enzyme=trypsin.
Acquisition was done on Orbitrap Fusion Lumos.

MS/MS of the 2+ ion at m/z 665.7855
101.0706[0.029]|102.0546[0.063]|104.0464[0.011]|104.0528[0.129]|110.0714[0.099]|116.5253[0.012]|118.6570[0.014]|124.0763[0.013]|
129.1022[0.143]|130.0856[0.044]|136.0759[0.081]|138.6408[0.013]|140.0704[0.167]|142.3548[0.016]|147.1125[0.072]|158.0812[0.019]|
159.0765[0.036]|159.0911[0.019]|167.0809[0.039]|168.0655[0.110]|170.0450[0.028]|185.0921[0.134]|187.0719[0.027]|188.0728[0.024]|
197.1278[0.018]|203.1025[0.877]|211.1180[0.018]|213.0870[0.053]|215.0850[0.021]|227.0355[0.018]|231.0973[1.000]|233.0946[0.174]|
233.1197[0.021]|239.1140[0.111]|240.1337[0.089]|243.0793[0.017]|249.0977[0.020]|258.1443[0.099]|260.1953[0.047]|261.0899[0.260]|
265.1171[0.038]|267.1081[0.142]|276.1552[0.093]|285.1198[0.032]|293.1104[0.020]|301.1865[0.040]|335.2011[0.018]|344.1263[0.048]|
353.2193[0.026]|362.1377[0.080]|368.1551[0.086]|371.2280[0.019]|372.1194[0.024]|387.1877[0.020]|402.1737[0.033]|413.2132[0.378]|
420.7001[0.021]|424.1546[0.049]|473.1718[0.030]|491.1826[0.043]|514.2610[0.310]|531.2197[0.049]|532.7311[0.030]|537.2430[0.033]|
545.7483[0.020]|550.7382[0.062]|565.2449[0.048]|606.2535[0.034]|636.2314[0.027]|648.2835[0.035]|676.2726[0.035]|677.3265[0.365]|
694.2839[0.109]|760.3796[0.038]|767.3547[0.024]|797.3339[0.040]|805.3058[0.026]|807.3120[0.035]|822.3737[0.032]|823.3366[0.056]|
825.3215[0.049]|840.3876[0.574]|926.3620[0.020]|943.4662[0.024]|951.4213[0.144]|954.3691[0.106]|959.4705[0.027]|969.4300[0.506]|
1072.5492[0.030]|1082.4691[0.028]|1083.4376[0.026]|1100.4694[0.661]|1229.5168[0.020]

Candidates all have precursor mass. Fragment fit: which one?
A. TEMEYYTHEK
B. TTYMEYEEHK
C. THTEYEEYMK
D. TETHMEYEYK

A (TEMEYYTHEK). The matched b and y ions number 14 for A, 4 for B, 3 for C and 5 for D.

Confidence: secure, 99%
Ions assigned: {"102.05": "immonium E", "104.05": "immonium M", "110.07": "immonium H", "129.10": "y1-H2O", "130.09": "y1-NH3", "136.08": "immonium Y", "147.11": "y1", "203.10": "a2", "211.12": "int TH-CO", "213.09": "b2-H2O", "231.10": "b2", "233.09": "int EM-CO", "239.11": "int TH", "243.08": "int EM-H2O", "249.10": "int HE-H2O", "258.14": "y2-H2O", "261.09": "int EM", "265.12": "int YT", "267.11": "int HE", "276.16": "y2", "293.11": "int EY", "344.13": "b3-H2O", "362.14": "b3", "368.16": "int THE", "402.17": "int YTH", "413.21": "y3", "420.70": "y6++", "424.15": "int MEY", "473.17": "b4-H2O", "491.18": "b4", "514.26": "y4", "531.22": "int YTHE", "550.74": "y8++", "606.25": "y9-H2O++", "636.23": "b5-H2O", "677.33": "y5", "822.37": "y6-H2O", "840.39": "y6", "951.42": "y7-H2O", "969.43": "y7", "1082.47": "y8-H2O", "1083.44": "y8-NH3", "1100.47": "y8", "1229.52": "y9"}